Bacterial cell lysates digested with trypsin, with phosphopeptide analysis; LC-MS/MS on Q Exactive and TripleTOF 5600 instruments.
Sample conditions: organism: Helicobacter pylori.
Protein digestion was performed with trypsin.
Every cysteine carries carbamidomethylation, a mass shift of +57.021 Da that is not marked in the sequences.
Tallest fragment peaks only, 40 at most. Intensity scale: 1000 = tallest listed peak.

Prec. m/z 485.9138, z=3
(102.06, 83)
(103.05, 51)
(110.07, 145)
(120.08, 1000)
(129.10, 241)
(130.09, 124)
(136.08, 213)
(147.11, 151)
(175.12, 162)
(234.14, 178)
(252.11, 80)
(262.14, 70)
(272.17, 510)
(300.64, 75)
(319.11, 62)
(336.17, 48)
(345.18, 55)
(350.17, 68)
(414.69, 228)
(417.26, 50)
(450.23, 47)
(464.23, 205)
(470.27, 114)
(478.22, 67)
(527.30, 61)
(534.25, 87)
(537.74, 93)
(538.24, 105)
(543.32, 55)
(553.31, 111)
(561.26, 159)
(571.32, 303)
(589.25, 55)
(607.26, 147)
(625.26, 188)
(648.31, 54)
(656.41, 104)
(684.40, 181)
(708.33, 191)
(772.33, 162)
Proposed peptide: RAIETIFSM(ox)TDR (confidence 60%); else RALETIFSM(ox)TDR (confidence 30%)
Neutral mass: 1454.720 Da
Annotated peaks, taking the likeliest candidate:
  175.12 y1
  625.26 y5
  772.33 y6
  470.27 b4
  571.32 b5
  684.40 b6
  561.26 y5-CH4SO
  607.26 y5-H2O
  708.33 y6-CH4SO
  553.31 b5-H2O
  543.32 a5
  656.41 a6
  102.06 E immonium
  120.08 F immonium